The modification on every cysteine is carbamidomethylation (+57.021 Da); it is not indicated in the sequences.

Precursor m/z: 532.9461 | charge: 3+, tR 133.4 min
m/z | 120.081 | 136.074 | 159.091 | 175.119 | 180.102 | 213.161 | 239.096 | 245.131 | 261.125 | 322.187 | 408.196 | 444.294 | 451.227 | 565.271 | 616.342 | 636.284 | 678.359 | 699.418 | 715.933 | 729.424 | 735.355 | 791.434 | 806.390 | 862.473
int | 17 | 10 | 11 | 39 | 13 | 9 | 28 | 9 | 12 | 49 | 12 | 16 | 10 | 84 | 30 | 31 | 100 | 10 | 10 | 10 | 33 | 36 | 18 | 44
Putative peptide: IM[Oxidation]FPMVALLNEFR (prob. 0.80); alternatively IMFPM[Oxidation]VALLNEFR (prob. 0.20)
The site of the modification is ambiguous.
Source protein: Phosphoenolpyruvate-protein phosphotransferase (ptsI, P45595)
Location: 392-404
Protein's organism: Streptococcus mutans
Neutral mass: 1595.816 Da
Fragment annotation (best match): 120.081 immonium F, 175.119 y1+, 261.125 b2+, 322.187 y2+, 408.196 b3+, 451.227 y3+, 565.271 y4+, 636.284 b5+, 678.359 y5+, 735.355 b6+, 791.434 y6+, 806.390 b7+, 862.473 y7+

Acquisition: The analysed material came from Streptococcus mutans serotype C. Conditions of this sample: material: cytoplasmic membrane; medium: Terleckyj defined medium; genotype: srtA deletion. The protease used was trypsin. The instrument was Q Exactive HF.